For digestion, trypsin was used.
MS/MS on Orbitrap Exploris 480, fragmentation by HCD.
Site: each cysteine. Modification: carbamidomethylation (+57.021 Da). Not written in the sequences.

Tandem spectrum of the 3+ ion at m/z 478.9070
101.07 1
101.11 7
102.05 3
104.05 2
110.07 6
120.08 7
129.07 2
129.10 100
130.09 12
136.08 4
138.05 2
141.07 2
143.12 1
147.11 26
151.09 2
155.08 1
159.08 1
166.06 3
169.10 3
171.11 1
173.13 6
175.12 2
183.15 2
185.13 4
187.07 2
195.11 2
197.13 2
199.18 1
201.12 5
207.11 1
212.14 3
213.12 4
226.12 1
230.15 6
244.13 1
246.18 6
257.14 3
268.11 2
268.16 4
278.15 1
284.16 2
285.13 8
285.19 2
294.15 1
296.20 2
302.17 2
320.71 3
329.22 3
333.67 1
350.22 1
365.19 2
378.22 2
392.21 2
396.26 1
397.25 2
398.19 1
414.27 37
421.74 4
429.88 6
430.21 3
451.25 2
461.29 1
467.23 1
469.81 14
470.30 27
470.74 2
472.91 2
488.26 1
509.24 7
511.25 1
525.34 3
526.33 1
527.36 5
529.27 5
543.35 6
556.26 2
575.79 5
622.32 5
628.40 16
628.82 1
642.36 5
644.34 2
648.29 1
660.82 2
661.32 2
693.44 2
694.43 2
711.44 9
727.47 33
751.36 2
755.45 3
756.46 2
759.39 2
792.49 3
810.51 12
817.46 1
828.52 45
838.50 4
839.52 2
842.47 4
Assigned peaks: 101.11 = imm K, 102.05 = imm E, 104.05 = imm M, 110.07 = imm H, 120.08 = imm F, 129.10 = y1-H2O, 130.09 = y1-NH3, 147.11 = y1, 257.14 = a2, 278.15 = y2, 285.13 = b2, 333.67 = b6-H2O 2+, 365.19 = y3, 398.19 = b7-H2O 2+, 429.88 = y12 3+, 509.24 = y5, 556.26 = b5, 575.79 = y11 2+, 622.32 = y6, 751.36 = y7
Proposed sequence: FHGVDKELGSSMK
Reliability: 99%
Precursor mass error: +1.3 ppm
Backbone bonds with an ion: 9 of 12
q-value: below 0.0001
Another precursor seems to contribute: KTVTIPAVK, 2+, precursor 478.81. Ions: 230.15 = b2, 246.18 = y2, 329.22 = b3, 414.27 = y4, 527.36 = y5, 543.35 = b5, 628.40 = y6, 711.44 = b7, 727.47 = y7, 810.51 = b8, 828.52 = y8